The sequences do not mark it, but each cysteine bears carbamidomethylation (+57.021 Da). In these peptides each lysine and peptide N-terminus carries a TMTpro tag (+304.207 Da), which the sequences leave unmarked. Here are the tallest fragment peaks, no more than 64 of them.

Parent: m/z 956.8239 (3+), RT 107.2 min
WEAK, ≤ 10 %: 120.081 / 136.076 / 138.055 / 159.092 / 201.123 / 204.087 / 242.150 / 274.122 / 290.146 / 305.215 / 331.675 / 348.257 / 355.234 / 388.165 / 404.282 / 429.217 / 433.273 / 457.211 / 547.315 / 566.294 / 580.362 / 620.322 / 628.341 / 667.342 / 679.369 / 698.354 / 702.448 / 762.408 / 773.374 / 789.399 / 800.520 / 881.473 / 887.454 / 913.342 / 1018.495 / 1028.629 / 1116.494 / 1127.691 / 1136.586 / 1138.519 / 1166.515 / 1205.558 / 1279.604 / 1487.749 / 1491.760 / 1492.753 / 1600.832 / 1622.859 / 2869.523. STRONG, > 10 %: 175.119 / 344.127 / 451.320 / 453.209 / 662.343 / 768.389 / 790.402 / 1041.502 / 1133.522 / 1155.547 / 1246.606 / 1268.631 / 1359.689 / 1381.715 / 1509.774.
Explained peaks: 175.119 y1, 290.146 y2, 453.209 y3, 566.294 y4, 667.342 y5, 768.389 y6, 881.473 y7, 1041.502 y8, 1155.547 y9, 1268.631 y10, 1381.715 y11, 1509.774 y12, 1622.859 y13, 433.273 b1, 547.315 b2, 662.343 b3, 790.402 b4, 887.454 b5, 1018.495 b6, 1133.522 b7, 1246.606 b8, 1359.689 b9, 1487.749 b10, 1600.832 b11, 1138.519 y9-NH3, 1491.760 y12-H2O, 1492.753 y12-NH3, 773.374 b4-NH3, 1116.494 b7-NH3, 762.408 a4, 242.150 internal-LQ, 274.122 internal-CL, 344.127 internal-PMD, 355.234 internal-ILQ, 388.165 internal-INC, 457.211 internal-PMDI, 698.354 internal-PMDILQ, 136.076 immonium Y, 305.215 cleaved tag
Putative peptide: QNDQPMDILQIINCLTTIYDR (99%)
Modified residues: only the fixed ones; Theoretical neutral mass: 2867.4482 Da; Precursor mass error: +0.6 ppm; Explained intensity: 84%; Backbone bonds with an ion: 20 of 20; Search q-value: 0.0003; Neutral mass: 2867.450 Da; Residues whose order the peaks leave open: none

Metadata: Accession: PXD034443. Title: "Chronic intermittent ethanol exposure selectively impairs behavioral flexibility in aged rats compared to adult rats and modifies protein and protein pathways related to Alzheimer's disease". Derived from Rattus norvegicus. Sample details: material: hippocampus; time: young adult (8 weeks old at start); tmt mix: ethanol gavage and water gavage rats; fraction: 15. Digestion was done with trypsin. The instrument was Q Exactive HF.